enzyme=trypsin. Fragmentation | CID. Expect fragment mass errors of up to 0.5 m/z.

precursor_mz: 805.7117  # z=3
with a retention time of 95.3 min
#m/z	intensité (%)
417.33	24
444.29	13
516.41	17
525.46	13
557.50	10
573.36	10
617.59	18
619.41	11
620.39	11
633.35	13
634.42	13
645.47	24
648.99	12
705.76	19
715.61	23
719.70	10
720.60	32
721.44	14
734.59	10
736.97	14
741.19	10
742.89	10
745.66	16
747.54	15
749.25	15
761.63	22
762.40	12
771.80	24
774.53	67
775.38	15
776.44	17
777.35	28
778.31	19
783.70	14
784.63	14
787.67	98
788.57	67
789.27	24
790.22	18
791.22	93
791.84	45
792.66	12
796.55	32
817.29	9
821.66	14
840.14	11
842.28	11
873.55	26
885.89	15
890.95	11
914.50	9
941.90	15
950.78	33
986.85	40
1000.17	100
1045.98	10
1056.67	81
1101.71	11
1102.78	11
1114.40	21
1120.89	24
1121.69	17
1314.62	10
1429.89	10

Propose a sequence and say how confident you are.
SEQVSSDM(+15.99)YASIDLVEEVIER
How sure: almost certain, 99%

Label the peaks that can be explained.
b18(2+) 1000.17
b19(2+) 1056.67
y6 774.53
y17(2+) 986.85
b17(2+) 950.78
y7 873.55
y5 645.47
y3 417.33
b13(2+) 715.61
y4 516.41
b16(2+) 885.89
y6 isotope 775.38
b15(2+) 821.66
b4 444.29
b12-18(2+) 648.99
y9 1101.71
y14(2+) 842.28
b12 1314.62

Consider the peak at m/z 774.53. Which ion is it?
m/z 774.53 represents y6, namely the last 6 residues (EEVIER), charge 1+.

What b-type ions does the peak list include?
b4, b12, b13, b15, b16, b17, b18 and b19.

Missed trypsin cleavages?
There are none.